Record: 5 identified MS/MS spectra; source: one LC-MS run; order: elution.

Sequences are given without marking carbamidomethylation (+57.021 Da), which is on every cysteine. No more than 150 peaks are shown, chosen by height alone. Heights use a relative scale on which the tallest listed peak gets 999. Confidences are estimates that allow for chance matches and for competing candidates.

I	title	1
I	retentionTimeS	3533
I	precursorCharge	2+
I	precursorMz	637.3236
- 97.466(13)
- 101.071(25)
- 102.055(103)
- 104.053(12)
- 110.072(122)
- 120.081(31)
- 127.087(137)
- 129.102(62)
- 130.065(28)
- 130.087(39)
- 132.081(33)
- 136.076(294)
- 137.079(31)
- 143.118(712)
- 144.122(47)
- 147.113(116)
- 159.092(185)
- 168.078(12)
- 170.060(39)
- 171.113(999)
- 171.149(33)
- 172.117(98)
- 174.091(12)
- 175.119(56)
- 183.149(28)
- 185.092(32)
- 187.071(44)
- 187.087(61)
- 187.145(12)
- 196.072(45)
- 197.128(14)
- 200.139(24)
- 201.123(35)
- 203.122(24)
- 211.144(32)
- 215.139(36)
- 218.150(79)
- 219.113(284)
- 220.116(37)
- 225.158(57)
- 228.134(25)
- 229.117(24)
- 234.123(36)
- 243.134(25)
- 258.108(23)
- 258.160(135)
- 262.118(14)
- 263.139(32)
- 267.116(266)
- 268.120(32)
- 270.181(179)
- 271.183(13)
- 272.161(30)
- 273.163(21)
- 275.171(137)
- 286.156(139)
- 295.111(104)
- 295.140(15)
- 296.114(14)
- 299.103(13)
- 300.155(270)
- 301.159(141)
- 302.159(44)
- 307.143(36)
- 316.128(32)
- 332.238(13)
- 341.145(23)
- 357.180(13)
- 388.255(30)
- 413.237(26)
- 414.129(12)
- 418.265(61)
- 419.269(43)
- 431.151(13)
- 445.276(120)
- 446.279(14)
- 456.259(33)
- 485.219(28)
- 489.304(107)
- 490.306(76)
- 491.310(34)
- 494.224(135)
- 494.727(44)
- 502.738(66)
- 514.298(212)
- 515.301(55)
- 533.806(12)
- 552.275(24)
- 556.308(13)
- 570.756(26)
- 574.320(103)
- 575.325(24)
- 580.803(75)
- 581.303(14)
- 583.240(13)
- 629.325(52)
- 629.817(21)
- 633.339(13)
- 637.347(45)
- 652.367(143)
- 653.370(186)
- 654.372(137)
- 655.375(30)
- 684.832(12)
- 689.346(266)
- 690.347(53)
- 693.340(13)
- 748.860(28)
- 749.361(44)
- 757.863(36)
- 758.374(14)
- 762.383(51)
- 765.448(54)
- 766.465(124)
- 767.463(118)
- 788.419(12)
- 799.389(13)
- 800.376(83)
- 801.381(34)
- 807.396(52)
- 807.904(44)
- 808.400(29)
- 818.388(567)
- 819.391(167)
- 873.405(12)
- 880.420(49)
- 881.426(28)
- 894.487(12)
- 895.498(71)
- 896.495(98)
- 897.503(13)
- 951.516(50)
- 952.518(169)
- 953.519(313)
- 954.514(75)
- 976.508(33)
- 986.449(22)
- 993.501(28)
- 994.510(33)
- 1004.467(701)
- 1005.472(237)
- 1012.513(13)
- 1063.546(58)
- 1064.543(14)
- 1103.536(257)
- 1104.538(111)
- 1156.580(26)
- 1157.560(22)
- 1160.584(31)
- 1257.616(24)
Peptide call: AVVWEDEGLGAK (0.99)
Share of listed intensity explained: 54%
Ions assigned:
102.055  immonium E
129.102  y_1-18
130.087  y_1-17
143.118  a_2
144.122  a_2 isotope
147.113  y_1
159.092  immonium W
171.113  b_2
172.117  b_2 isotope
187.071  EG internal
200.139  y_2-18
201.123  y_2-17
218.150  y_2
228.134  GLG internal
258.160  VW-28 internal
270.181  b_3
271.183  b_3 isotope
275.171  y_3
286.156  VW internal
300.155  EGL internal
316.128  WE internal
357.180  EGLG internal
388.255  y_4
445.276  y_5
446.279  y_5 isotope
456.259  b_4
494.224  y_9-17^2+
494.727  y_9-17^2+ isotope
502.738  y_9^2+
552.275  y_10^2+
556.308  y_6-18
574.320  y_6
575.325  y_6 isotope
689.346  y_7
690.347  y_7 isotope
800.376  y_8-18
801.381  y_8-18 isotope
818.388  y_8
819.391  y_8 isotope
986.449  y_9-18
1004.467  y_9
1005.472  y_9 isotope
1103.536  y_10
1104.538  y_10 isotope

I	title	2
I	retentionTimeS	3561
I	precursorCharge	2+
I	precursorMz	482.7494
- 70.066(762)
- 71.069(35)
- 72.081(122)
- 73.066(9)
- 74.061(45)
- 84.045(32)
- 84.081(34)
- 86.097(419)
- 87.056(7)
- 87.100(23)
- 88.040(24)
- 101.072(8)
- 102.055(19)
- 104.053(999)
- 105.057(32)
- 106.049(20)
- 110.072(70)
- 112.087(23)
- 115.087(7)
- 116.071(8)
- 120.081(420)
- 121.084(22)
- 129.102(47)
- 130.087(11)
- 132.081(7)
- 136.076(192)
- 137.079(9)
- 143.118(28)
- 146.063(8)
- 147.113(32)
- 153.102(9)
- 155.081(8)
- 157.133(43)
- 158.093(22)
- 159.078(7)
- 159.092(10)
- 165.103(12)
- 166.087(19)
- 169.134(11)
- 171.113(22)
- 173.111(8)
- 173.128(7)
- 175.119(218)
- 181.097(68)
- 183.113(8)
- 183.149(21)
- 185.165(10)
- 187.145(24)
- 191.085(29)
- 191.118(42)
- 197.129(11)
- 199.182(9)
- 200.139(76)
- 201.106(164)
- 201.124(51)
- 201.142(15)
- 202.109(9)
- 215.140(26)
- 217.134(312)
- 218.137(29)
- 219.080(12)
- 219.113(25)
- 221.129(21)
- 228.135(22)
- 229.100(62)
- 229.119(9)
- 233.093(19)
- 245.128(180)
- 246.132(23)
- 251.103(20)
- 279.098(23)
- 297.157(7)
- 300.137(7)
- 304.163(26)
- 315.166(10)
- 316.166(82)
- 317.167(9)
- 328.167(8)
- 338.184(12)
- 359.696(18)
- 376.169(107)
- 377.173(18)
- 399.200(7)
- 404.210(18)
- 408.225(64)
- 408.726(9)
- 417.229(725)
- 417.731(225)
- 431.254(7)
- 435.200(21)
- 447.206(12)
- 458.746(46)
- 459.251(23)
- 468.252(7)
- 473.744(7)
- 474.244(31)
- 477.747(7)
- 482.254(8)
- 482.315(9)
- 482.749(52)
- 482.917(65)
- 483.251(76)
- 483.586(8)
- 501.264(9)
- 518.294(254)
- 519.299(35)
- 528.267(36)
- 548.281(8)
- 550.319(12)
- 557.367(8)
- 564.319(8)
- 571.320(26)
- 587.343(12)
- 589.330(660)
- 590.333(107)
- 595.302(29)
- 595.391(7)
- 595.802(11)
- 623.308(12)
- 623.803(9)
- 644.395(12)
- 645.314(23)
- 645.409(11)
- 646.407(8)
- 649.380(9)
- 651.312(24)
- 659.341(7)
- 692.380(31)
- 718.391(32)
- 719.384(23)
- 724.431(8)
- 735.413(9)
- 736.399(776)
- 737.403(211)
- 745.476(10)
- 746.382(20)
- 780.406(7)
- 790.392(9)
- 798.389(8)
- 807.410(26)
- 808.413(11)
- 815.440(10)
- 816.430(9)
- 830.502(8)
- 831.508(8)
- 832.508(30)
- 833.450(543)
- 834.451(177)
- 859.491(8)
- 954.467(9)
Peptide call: MPFATLER (0.99)
Share of listed intensity explained: 80%
Ions assigned:
70.066  immonium P
71.069  immonium P isotope
74.061  immonium T
84.045  immonium E-18
86.097  immonium L/I
87.100  immonium L/I isotope
102.055  immonium E
104.053  immonium M
105.057  immonium M isotope
112.087  immonium R-17
120.081  immonium F
121.084  immonium F isotope
158.093  y_1-17
175.119  y_1
187.145  TL-28 internal
191.118  FA-28 internal
197.129  TL-18 internal
201.106  a_2
202.109  a_2 isotope
215.140  TL internal
217.134  PF-28 internal
218.137  PF-28 internal isotope
219.113  FA internal
229.100  b_2
245.128  PF internal
246.132  PF internal isotope
304.163  y_2
316.166  PFA internal
317.167  PFA internal isotope
359.696  y_6-18^2+
376.169  b_3
377.173  b_3 isotope
408.225  y_7-18^2+
408.726  y_7-18^2+ isotope
417.229  y_7^2+
417.731  y_7^2+ isotope
447.206  b_4
473.744  p-18^2+
482.749  p^2+
501.264  y_4-17
518.294  y_4
519.299  y_4 isotope
571.320  y_5-18
589.330  y_5
590.333  y_5 isotope
659.341  PFATLE internal
718.391  y_6-18
736.399  y_6
737.403  y_6 isotope
815.440  y_7-18
816.430  y_7-17
833.450  y_7
834.451  y_7 isotope

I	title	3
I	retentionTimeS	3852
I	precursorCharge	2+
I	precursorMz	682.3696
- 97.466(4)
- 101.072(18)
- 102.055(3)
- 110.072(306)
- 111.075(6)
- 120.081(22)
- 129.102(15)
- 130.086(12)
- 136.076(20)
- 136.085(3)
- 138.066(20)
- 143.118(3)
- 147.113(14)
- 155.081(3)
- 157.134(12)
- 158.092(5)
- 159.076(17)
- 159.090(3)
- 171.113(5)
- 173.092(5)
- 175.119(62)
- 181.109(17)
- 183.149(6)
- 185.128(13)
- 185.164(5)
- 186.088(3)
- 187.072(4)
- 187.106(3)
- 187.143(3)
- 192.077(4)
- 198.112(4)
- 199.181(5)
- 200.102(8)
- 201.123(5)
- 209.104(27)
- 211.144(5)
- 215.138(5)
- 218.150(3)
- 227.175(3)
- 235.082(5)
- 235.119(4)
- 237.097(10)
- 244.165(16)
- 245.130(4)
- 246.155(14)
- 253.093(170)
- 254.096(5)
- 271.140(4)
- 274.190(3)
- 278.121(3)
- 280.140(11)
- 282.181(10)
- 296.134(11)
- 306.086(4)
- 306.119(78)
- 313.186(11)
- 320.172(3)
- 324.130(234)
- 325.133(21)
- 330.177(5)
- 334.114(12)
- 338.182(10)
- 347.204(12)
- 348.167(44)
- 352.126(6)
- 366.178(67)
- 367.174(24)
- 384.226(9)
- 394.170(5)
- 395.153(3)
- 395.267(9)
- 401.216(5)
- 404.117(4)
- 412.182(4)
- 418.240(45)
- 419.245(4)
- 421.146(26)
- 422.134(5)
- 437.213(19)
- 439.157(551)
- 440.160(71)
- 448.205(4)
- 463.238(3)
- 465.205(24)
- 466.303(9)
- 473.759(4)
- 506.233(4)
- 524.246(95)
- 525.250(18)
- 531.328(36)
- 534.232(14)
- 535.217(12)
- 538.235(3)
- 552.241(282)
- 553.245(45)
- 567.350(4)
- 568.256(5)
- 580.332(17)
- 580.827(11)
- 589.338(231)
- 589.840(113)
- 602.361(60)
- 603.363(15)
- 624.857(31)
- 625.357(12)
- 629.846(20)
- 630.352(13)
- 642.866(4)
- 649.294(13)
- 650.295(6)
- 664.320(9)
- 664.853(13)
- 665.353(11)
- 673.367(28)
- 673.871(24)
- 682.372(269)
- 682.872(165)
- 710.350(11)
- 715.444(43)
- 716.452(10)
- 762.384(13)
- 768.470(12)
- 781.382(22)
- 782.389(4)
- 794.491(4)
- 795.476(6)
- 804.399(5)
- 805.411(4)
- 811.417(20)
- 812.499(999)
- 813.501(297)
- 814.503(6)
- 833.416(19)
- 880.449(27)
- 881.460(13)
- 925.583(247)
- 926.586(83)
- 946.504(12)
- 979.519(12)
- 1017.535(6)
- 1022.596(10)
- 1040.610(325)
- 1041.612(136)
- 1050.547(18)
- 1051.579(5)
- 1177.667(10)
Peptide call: DAHDLPIAIATAR (0.99)
Share of listed intensity explained: 89%
Ions assigned:
110.072  immonium H
111.075  immonium H isotope
155.081  AT-18 internal
157.134  IA-28 internal
158.092  y_1-17
159.076  a_2
173.092  AT internal
175.119  y_1
181.109  AH-28 internal
183.149  LP-28 internal
185.128  IA internal
187.072  b_2
209.104  AH internal
211.144  LP internal
246.155  y_2
253.093  HD internal
254.096  HD internal isotope
282.181  PIA internal
296.134  a_3
306.119  b_3-18
324.130  b_3
325.133  b_3 isotope
330.177  y_3-17
347.204  y_3
366.178  HDL internal
395.267  LPIA internal
401.216  y_4-17
418.240  y_4
419.245  y_4 isotope
421.146  b_4-18
437.213  AHDL internal
439.157  b_4
440.160  b_4 isotope
466.303  PIAIA internal
524.246  a_5
525.250  a_5 isotope
531.328  y_5
534.232  b_5-18
552.241  b_5
553.245  b_5 isotope
567.350  PIAIAT internal
580.332  y_11-18^2+
580.827  y_11-17^2+
589.338  y_11^2+
589.840  y_11^2+ isotope
602.361  y_6
603.363  y_6 isotope
624.857  y_12^2+
625.357  y_12^2+ isotope
649.294  b_6
650.295  b_6 isotope
673.367  p-18^2+
673.871  p-18^2+ isotope
682.372  p^2+
682.872  p^2+ isotope
715.444  y_7
716.452  y_7 isotope
762.384  b_7
794.491  y_8-18
795.476  y_8-17
812.499  y_8
813.501  y_8 isotope
814.503  y_8 2nd isotope
833.416  b_8
925.583  y_9
926.586  y_9 isotope
946.504  b_9
1017.535  b_10
1022.596  y_10-18
1040.610  y_10
1041.612  y_10 isotope
1177.667  y_11

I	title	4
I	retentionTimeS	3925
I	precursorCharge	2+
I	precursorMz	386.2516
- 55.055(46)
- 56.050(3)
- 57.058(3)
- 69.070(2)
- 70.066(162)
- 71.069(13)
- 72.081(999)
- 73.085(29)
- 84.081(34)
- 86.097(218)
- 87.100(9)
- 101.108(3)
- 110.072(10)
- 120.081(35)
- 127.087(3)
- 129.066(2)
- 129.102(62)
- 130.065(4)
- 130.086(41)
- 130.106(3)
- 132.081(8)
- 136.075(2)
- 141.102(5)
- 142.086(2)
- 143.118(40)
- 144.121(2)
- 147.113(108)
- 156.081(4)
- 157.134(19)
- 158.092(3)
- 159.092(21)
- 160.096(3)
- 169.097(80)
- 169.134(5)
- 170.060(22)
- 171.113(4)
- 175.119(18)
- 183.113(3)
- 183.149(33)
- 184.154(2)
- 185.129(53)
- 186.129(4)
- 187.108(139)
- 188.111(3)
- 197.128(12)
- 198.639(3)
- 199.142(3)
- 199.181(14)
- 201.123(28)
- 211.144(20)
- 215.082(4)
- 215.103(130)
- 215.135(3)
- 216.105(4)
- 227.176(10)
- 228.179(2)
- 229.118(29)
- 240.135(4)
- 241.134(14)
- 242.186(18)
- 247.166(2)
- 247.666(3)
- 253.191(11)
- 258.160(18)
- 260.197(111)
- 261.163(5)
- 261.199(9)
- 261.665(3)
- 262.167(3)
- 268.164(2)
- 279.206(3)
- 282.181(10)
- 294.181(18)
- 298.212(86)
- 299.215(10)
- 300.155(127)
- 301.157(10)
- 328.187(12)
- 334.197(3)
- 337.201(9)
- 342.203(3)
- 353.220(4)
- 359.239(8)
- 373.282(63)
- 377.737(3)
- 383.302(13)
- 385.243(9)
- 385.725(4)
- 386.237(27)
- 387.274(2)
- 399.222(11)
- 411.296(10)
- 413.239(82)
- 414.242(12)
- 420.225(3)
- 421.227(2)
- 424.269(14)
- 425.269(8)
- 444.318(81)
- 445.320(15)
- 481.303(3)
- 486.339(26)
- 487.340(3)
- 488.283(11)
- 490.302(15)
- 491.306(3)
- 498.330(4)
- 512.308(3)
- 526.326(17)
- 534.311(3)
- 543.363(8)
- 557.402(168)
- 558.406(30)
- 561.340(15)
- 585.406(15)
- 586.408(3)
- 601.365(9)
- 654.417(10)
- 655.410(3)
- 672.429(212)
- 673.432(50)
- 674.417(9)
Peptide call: VDLALLK (0.99)
Share of listed intensity explained: 77%
Ions assigned:
72.081  immonium V
73.085  immonium V isotope
84.081  immonium K-17
86.097  immonium L/I
87.100  immonium L/I isotope
101.108  immonium K
129.102  y_1-18
130.086  y_1-17
130.106  y_1-18 isotope
147.113  y_1
157.134  LA-28 internal
185.129  LA internal
187.108  a_2
188.111  a_2 isotope
199.181  LL-28 internal
201.123  DL-28 internal
215.103  b_2
216.105  b_2 isotope
227.176  LL internal
228.179  LL internal isotope
229.118  DL internal
242.186  y_2-18
260.197  y_2
261.199  y_2 isotope
279.206  y_5^2+
298.212  LAL internal
299.215  LAL internal isotope
300.155  DLA internal
301.157  DLA internal isotope
328.187  b_3
373.282  y_3
377.737  p-17^2+
399.222  b_4
411.296  LALL internal
413.239  DLAL internal
414.242  DLAL internal isotope
444.318  y_4
445.320  y_4 isotope
512.308  b_5
557.402  y_5
558.406  y_5 isotope
654.417  y_6-18
672.429  y_6
673.432  y_6 isotope

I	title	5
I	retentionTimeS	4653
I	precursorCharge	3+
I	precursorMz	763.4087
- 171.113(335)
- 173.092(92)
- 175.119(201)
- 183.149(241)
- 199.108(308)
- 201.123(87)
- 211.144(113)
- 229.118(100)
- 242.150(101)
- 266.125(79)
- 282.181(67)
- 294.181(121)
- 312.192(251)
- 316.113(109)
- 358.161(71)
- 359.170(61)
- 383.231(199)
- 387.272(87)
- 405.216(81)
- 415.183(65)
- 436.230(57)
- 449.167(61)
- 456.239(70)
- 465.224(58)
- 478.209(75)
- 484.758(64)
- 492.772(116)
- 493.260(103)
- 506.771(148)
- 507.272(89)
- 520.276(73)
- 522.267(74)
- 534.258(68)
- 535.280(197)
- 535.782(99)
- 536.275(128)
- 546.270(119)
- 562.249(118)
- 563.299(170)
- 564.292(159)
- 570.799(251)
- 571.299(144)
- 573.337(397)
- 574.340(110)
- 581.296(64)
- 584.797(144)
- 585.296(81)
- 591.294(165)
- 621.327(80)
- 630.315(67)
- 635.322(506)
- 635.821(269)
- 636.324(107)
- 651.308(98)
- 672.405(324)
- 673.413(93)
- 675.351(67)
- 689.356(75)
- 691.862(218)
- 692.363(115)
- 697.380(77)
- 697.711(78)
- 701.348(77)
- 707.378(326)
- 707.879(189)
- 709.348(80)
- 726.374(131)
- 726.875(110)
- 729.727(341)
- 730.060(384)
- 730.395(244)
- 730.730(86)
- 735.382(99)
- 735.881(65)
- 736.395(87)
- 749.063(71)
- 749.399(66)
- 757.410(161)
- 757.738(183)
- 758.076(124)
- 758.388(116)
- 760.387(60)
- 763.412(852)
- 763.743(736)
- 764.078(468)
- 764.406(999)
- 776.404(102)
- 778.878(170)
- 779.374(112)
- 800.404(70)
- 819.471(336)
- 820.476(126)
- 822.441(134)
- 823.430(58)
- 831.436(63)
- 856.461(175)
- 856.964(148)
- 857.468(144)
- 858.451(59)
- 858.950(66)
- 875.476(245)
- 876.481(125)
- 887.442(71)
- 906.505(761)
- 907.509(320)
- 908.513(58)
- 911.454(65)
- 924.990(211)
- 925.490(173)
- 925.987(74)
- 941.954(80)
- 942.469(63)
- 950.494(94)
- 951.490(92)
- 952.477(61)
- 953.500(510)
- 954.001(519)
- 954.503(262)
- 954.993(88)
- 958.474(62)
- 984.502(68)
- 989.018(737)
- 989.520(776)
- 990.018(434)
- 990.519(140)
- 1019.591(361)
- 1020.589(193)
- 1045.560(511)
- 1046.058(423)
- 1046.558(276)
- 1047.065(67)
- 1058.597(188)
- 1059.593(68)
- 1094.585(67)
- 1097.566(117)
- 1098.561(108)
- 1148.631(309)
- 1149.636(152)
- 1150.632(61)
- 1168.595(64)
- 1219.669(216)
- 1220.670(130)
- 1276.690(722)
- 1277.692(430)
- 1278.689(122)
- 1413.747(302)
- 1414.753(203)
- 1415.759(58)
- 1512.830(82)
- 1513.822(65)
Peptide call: TPIAGHAQVHGAELSFVGEVLR (0.99)
Share of listed intensity explained: 82%
Ions assigned:
171.113  a_2
175.119  y_1
183.149  PI-28 internal
199.108  b_2
201.123  LS internal
211.144  PI internal
229.118  EV internal
242.150  IAG internal
266.125  AGH internal
282.181  PIA internal
294.181  b_3-18
312.192  b_3
383.231  b_4
387.272  y_3
436.230  HAQV internal
506.771  b_10^2+
507.272  b_10^2+ isotope
535.280  b_11^2+
535.782  b_11^2+ isotope
570.799  b_12^2+
571.299  b_12^2+ isotope
573.337  y_5
574.340  y_5 isotope
635.322  b_13^2+
635.821  b_13^2+ isotope
636.324  b_13^2+ 2nd isotope
672.405  y_6
673.413  y_6 isotope
691.862  b_14^2+
692.363  b_14^2+ isotope
697.380  y_20^3+
697.711  y_20^3+ isotope
707.378  y_13^2+
707.879  y_13^2+ isotope
726.374  b_15-18^2+
726.875  b_15-18^2+ isotope
729.727  y_21^3+
730.060  y_21^3+ isotope
730.395  y_21^3+ 2nd isotope
730.730  y_21^3+ 3rd isotope
735.382  b_15^2+
735.881  b_15^2+ isotope
757.410  p-18^3+
757.738  p-18^3+ isotope
758.076  p-18^3+ 2nd isotope
758.388  b_8-18
763.412  p^3+
763.743  p^3+ isotope
764.078  p^3+ 2nd isotope
764.406  p^3+ 3rd isotope
776.404  b_8
800.404  b_16-17^2+
819.471  y_7
820.476  y_7 isotope
856.461  y_16^2+
856.964  y_16^2+ isotope
857.468  y_16^2+ 2nd isotope
858.451  b_17^2+
858.950  b_17^2+ isotope
875.476  b_9
876.481  b_9 isotope
906.505  y_8
907.509  y_8 isotope
908.513  y_8 2nd isotope
924.990  y_17^2+
925.490  y_17^2+ isotope
925.987  y_17^2+ 2nd isotope
942.469  b_19-18^2+
953.500  y_18^2+
954.001  y_18^2+ isotope
954.503  y_18^2+ 2nd isotope
989.018  y_19^2+
989.520  y_19^2+ isotope
990.018  y_19^2+ 2nd isotope
990.519  y_19^2+ 3rd isotope
1019.591  y_9
1020.589  y_9 isotope
1045.560  y_20^2+
1046.058  y_20^2+ isotope
1046.558  y_20^2+ 2nd isotope
1047.065  y_20^2+ 3rd isotope
1148.631  y_10
1149.636  y_10 isotope
1150.632  y_10 2nd isotope
1219.669  y_11
1220.670  y_11 isotope
1276.690  y_12
1277.692  y_12 isotope
1278.689  y_12 2nd isotope
1413.747  y_13
1414.753  y_13 isotope
1415.759  y_13 2nd isotope
1512.830  y_14
1513.822  y_14 isotope

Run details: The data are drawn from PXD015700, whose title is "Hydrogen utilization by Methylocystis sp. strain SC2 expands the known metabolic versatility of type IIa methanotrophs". Species sampled: Methylocystis hydrogenophila. The sample: strain: SC2; material: cells. For digestion, trypsin was used. The peptides were measured on Q Exactive.